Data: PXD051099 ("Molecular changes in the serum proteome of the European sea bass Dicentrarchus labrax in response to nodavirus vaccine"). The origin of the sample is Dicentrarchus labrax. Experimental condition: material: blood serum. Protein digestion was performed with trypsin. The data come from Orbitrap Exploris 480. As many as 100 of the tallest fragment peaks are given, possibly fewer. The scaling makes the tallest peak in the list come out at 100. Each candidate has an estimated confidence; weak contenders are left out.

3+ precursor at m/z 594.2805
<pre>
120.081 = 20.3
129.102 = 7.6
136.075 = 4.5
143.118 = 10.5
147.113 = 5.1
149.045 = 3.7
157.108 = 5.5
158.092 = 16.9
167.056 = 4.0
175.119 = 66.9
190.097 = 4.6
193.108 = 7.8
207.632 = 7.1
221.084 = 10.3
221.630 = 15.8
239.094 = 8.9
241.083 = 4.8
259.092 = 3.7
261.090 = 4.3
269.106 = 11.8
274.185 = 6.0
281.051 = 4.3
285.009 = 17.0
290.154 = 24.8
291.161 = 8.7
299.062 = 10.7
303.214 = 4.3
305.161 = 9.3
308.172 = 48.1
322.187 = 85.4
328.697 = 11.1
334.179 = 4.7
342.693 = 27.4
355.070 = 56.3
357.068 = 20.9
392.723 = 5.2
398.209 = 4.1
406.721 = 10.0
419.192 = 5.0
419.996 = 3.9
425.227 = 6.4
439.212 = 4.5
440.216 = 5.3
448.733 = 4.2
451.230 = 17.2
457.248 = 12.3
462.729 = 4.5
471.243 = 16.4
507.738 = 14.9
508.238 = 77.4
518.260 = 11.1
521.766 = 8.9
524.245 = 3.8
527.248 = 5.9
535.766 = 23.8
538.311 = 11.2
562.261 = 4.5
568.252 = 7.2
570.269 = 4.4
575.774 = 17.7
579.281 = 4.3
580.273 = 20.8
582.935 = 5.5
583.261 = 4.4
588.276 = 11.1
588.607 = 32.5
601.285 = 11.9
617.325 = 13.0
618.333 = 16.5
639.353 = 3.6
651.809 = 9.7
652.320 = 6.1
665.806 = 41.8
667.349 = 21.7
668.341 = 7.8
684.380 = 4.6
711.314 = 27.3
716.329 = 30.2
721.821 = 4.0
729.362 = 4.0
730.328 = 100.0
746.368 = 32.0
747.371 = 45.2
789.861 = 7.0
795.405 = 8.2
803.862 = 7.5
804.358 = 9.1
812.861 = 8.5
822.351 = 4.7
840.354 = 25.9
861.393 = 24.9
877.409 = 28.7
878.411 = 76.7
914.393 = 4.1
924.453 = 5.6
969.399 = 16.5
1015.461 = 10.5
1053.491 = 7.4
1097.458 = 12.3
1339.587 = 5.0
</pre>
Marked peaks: {"y1": 175.119, "y2": 322.187, "y3": 451.230, "y4": 580.273, "y5": 711.314, "y6": 840.354, "y7": 969.399, "y8": 1097.458, "y10": 1339.587, "y12^2": 812.861, "b2^2": 157.108, "b3^2": 221.630, "b5": 684.380, "b5^2": 342.693, "b6^2": 406.721, "b7^2": 471.243, "b8^2": 535.766, "b9^2": 601.285, "b10^2": 665.806, "b11^2": 730.328, "b12^2": 803.862, "y1-NH3": 158.092, "y2-NH3": 305.161, "y4-H2O": 562.261, "y6-H2O": 822.351, "y12-NH3^2": 804.358, "b3-NH3": 425.227, "b4-NH3": 538.311, "b5-NH3": 667.349, "b5-NH3^2": 334.179, "b6-NH3": 795.405, "b6-NH3^2": 398.209, "b7-NH3": 924.453, "b7-NH3^2": 462.729, "b8-NH3": 1053.491, "b8-NH3^2": 527.248, "b11-NH3^2": 721.821, "precursor-H2O^3": 588.276, "precursor-NH3^3": 588.607, "internal EE-H2O": 241.083, "internal EE": 259.092, "internal EM": 261.090, "Imm-F": 120.081}
Best hit: RRELEQEEMEEFR, 0.99
Formula: C73H117N23O27S | Mass error: -0.7 ppm | Source protein: Apolipoprotein M (A0A8P4K815) | Observed mass: 1779.820 Da | Stretches of unproven order: L4-E5